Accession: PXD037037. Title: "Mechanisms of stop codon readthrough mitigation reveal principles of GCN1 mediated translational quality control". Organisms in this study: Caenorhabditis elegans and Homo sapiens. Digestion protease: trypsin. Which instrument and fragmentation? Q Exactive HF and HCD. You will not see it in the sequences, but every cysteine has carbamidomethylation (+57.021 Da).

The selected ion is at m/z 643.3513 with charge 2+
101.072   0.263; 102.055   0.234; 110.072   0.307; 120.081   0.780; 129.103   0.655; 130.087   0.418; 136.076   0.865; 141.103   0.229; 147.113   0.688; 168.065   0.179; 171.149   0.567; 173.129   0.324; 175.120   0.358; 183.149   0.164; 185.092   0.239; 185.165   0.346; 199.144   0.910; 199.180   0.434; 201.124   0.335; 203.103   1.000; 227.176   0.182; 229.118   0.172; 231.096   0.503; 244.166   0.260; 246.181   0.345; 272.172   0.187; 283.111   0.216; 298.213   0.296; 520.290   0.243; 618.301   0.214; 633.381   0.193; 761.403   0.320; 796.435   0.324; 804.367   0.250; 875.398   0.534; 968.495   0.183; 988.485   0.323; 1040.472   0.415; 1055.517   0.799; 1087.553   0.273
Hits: {"VVVIAADQEWR": "99%"}
Modified residues: none
Calculated mass: 1284.6826 Da
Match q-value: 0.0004
Organism: Caenorhabditis elegans
Order not shown by the fragments: A6-D7, Q8-W10
Peak assignments: 199.144: b2; 171.149: a2; 875.398: y7; 175.120: y1; 988.485: y8; 298.213: b3; 1087.553: y9; 101.072: immonium Q; 804.367: y6; 102.055: immonium E; 618.301: y4